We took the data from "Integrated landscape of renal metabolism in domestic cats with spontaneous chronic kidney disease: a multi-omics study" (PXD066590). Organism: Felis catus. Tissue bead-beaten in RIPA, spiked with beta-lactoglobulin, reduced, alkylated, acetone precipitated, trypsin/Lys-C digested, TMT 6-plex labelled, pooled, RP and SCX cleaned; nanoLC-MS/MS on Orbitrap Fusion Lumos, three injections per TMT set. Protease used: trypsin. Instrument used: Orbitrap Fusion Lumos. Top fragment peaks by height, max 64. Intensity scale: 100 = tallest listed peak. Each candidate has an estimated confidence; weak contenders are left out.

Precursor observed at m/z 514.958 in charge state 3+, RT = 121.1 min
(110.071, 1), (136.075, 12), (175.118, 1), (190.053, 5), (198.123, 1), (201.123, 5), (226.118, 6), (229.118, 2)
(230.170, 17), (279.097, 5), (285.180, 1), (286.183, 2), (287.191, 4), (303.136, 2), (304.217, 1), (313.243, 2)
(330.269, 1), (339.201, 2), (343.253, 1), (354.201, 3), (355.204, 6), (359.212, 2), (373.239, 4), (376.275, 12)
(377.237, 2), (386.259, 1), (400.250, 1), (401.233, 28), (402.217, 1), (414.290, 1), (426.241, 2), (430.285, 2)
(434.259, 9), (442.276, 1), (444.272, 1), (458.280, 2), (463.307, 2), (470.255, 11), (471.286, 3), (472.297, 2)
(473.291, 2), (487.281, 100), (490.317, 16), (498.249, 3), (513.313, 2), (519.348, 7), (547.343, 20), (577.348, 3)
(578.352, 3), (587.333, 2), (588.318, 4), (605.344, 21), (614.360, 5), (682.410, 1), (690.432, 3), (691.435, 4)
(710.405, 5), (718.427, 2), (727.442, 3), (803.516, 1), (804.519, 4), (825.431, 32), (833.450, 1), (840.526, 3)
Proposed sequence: (+229.16)-FGIYDIDNK(+229.16)
P(correct): 99%
Mods: a TMT 6/10/11-plex tag on the N-terminus and a TMT 6/10/11-plex tag on K9 | Cleavages seen: 8 of 8
Peak assignments:
136.075 → immonium Y
230.170 → tag ion
376.275 → y1
377.237 → b1
434.259 → b2
473.291 → y2-17
490.317 → y2
519.348 → a3
547.343 → b3
587.333 → y3-18
588.318 → y3-17
605.344 → y3
682.410 → a4
710.405 → b4
718.427 → y4
825.431 → b5
833.450 → y5